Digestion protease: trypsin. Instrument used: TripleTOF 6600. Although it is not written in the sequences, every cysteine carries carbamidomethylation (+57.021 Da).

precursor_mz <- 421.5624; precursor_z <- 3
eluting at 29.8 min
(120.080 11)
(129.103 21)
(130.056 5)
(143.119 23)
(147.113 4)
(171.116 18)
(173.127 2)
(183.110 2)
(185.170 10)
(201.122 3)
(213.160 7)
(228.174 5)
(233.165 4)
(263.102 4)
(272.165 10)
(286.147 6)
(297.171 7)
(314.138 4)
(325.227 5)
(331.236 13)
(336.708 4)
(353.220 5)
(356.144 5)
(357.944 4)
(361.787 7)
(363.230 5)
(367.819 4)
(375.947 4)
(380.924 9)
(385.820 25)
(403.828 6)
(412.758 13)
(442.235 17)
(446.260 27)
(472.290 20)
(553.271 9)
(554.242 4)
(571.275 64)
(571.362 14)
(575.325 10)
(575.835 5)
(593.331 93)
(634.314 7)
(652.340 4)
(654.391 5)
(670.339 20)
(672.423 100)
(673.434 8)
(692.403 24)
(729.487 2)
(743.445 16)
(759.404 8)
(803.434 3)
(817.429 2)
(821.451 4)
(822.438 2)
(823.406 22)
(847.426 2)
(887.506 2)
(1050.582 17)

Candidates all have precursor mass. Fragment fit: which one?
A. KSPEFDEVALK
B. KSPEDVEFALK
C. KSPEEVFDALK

KSPEEVFDALK (C). A count of matched b and y ions gives 4 for A, 4 for B and 10 for C.

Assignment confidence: 0.90
Peak assignments:
147.113	y1
331.236	y3
446.260	y4
593.331	y5
297.171	y5++
692.403	y6
821.451	y7
442.235	b4
571.275	b5
670.339	b6
817.429	b7
129.103	y1-H2O
575.325	y5-H2O
803.434	y7-H2O
553.271	b5-H2O
554.242	b5-NH3
652.340	b6-H2O
263.102	internal FD
314.138	internal SPE
120.080	Imm-F